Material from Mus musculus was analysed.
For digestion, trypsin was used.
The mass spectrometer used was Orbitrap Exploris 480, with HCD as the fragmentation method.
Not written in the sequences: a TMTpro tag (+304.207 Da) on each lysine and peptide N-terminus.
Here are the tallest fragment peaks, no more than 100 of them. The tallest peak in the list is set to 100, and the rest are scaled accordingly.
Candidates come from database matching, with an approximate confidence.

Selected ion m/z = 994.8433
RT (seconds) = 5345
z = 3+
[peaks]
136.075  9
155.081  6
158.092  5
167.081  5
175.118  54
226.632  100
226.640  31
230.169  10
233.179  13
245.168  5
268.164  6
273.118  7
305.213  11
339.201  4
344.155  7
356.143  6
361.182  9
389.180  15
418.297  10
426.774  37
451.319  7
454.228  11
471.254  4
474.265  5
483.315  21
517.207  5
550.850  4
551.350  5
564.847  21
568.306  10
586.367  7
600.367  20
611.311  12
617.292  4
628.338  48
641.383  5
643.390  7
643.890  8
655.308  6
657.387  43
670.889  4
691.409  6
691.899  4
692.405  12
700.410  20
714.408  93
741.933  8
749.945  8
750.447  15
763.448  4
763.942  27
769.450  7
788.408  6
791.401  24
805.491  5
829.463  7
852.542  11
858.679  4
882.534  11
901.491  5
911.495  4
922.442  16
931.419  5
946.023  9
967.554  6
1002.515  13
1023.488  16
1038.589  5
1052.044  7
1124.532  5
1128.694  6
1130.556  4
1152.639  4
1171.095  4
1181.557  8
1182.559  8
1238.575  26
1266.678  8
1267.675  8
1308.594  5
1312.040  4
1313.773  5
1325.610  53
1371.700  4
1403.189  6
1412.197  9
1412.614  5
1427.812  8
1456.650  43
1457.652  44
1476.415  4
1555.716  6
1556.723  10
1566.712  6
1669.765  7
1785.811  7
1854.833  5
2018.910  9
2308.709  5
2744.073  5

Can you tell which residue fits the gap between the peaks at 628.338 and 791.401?
The residue mass of tyrosine (Y) is 163.063, which matches the gap of 163.063.

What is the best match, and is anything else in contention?
1) KDLYANNVMSGGTTMYPGIADR (near certain, 99%)

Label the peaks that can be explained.
imm Y: 136.075
int. PG: 155.081
y1-17: 158.092
y1: 175.118
int. PGI: 268.164
y2-17: 273.118
intact tag: 305.213
int. PGIA: 339.201
y3-17: 344.155
y3: 361.182
b2^2+: 426.774
int. PGIAD: 454.228
y4: 474.265
b3^2+: 483.315
b4^2+: 564.847
b5^2+: 600.367
y6-17: 611.311
y6: 628.338
b6^2+: 657.387
b7^2+: 714.408
b8^2+: 763.942
y7: 791.401
b9^2+: 829.463
b2: 852.542
b11^2+: 901.491
y8: 922.442
y9: 1023.488
y10: 1124.532
b4: 1128.694
y11: 1181.557
y11 isotope: 1182.559
y12: 1238.575
y13-17: 1308.594
b6: 1313.773
y13: 1325.610
b7: 1427.812
y14: 1456.650
y14 isotope: 1457.652
y15: 1555.716
y15 isotope: 1556.723
y16: 1669.765
y18: 1854.833

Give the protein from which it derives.
Actin, alpha skeletal muscle (Acta1, P68134), residues 293 to 314.